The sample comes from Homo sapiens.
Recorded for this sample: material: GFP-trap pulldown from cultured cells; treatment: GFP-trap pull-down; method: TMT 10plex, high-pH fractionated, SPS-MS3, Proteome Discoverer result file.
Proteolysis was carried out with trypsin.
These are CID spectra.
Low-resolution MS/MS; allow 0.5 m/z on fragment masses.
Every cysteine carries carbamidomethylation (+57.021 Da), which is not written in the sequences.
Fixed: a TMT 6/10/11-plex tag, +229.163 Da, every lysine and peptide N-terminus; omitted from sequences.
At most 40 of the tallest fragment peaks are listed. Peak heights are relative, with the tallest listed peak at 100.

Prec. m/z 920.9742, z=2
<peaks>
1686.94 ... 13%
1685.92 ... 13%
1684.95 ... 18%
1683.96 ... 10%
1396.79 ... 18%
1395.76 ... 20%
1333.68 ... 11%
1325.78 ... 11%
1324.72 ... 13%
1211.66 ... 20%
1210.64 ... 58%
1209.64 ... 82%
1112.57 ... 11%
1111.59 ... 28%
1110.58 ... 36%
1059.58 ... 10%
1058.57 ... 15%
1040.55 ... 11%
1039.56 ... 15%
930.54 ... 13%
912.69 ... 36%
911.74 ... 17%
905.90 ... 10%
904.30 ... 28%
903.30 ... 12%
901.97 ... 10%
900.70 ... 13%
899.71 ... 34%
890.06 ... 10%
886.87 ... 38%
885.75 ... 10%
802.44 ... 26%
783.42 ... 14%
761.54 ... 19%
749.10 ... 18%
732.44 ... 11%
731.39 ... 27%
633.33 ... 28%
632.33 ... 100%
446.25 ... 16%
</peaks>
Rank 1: SEADVAQQFQYAVR (firm, 99%)
PTMs: only the fixed ones
Molecular formula: C78[13C]4H126N21[15N]O26
Precursor error: +1.1 ppm
Intensity explained: 61%
Cleavages seen: 8 of 13
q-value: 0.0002
Protein match: Gamma-tubulin complex component 3 (TUBGCP3, Q96CW5)
Residues: 24-37
Protein's organism: Homo sapiens
Residues the ladder does not order: S1-E2, F9-Q10, Y11-R14
Peak assignments: b2 at 446.25; b4 at 632.33; b4 isotope at 633.33; b5 at 731.39; b5 isotope at 732.44; y6 at 783.42; b6 at 802.44; b7 at 930.54; y8 at 1039.56; b8 at 1058.57; b8 isotope at 1059.58; y9 at 1110.58; y9 isotope at 1111.59; y10 at 1209.64; y10 isotope at 1210.64; y11 at 1324.72; y11 isotope at 1325.78; b10 at 1333.68; y12 at 1395.76; y12 isotope at 1396.79